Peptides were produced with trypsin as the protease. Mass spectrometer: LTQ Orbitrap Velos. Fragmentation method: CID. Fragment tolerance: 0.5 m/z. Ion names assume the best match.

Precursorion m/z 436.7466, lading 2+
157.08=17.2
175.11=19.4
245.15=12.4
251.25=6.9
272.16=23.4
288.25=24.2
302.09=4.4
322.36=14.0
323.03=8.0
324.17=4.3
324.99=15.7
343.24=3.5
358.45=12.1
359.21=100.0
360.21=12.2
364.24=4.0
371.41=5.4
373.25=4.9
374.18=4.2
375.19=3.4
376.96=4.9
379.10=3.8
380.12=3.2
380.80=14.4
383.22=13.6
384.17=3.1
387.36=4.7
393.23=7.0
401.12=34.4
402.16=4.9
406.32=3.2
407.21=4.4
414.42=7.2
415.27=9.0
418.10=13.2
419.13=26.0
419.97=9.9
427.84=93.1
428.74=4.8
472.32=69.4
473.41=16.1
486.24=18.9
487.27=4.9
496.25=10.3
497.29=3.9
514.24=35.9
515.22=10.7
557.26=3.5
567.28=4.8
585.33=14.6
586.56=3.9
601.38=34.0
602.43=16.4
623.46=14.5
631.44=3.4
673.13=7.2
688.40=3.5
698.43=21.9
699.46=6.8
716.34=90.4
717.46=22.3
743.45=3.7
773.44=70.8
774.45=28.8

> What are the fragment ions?
- 175.11: y1
- 288.25: y2
- 359.21: y3
- 472.32: y4
- 601.38: y5
- 716.34: y6
- 773.44: y7
- 157.08: b2
- 272.16: b3
- 401.12: b4
- 514.24: b5
- 585.33: b6
- 698.43: b7
- 383.22: b4-18
- 496.25: b5-18
- 567.28: b6-18
- 486.24: a5
- 557.26: a6
- 427.84: parent-18^2+
- 360.21: y3 M+1
- 384.17: b4-18 M+1
- 402.16: b4 M+1
- 473.41: y4 M+1
- 497.29: b5-18 M+1
- 515.22: b5 M+1
- 602.43: y5 M+1
- 717.46: y6 M+1
- 774.45: y7 M+1

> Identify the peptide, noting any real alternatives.
VGDEIAIR
Chance of being right: 99%

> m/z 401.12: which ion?
That peak, m/z 401.12, is b4: the first 4 residues (VGDE), charge 1+.

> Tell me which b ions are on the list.
b2, b3, b4, b5, b6 and b7.

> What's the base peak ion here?
The ion y3 accounts for m/z 359.21: the last 3 residues (AIR), charge 1+.

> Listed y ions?
y1, y2, y3, y4, y5, y6 and y7.